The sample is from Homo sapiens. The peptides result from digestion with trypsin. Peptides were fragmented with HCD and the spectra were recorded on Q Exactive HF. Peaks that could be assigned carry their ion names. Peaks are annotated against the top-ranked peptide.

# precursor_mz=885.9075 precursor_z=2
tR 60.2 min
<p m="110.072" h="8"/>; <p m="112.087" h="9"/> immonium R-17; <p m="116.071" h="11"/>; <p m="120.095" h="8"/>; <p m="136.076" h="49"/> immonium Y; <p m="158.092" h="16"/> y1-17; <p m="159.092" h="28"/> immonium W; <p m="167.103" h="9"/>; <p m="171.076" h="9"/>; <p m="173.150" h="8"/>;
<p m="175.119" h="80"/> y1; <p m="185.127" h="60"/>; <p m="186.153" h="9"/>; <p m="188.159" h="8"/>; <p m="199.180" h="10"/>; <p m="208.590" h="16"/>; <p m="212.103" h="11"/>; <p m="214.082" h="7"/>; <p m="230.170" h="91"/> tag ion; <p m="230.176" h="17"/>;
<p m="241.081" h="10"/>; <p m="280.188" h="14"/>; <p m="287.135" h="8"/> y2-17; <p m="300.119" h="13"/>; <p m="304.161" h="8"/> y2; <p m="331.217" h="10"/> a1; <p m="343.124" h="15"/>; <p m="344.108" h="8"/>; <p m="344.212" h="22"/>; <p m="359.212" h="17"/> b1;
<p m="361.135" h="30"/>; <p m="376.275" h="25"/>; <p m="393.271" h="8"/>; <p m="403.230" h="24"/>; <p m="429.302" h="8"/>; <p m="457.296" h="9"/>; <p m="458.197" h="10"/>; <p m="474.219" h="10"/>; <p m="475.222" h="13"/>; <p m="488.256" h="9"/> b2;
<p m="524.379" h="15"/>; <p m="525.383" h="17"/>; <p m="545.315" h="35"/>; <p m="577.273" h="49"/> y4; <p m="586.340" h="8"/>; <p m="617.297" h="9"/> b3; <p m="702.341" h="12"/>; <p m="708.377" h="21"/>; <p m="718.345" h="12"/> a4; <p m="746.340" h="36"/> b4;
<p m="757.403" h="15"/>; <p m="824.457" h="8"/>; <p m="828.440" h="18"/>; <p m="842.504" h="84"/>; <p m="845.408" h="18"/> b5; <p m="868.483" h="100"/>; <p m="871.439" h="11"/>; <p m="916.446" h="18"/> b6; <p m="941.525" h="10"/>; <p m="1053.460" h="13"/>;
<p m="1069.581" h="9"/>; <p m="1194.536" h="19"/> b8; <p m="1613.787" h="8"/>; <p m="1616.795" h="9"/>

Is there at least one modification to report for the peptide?
Affirmative: a TMT 6/10/11-plex tag on the N-terminus.

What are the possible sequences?
(+229.16)-EEEEVAYDWSER (99%)

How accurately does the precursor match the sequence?
Theoretical m/z 885.9046; mass error +3.2 ppm.

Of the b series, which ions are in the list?
b1, b2, b3, b4, b5, b6 and b8.